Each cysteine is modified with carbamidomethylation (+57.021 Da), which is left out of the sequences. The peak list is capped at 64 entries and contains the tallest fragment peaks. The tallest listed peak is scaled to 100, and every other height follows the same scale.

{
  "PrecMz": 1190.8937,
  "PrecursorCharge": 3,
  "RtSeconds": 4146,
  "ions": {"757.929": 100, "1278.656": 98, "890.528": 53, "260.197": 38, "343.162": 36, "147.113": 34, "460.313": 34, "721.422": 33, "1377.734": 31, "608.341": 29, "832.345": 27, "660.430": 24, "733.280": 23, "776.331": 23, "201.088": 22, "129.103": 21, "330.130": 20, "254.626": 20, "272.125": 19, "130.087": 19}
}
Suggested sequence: NDIGDAM[+15.9949]VFCLNNAEAAEEIVDCITESLSILK
Certainty: 90%
Modifications: oxidation on M7; Precursor error: +0.5 ppm; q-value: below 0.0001; Source protein: U2 snRNP-associated SURP motif-containing protein (U2SURP, O15042); Residues: 554-585; Organism: Homo sapiens; Observed mass: 3569.659 Da; Order not shown by the fragments: N1-I3, G4-M7, F9-I20, D22-I24, T25-E26, S27-L28, S29-I30
Identified fragments: 129.103 [y1-H2O+], 130.087 [y1-NH3+], 147.113 [y1+], 201.088 [internal AE], 260.197 [y2+], 272.125 [internal AEA], 330.130 [internal AEE], 343.162 [b3+], 460.313 [y4+], 660.430 [y6+], 733.280 [b7+], 832.345 [b8+], 890.528 [y8+], 1278.656 [y11+], 1377.734 [y12+]

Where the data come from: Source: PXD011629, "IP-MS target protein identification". The sample was digested using trypsin. MS/MS fragmentation: HCD.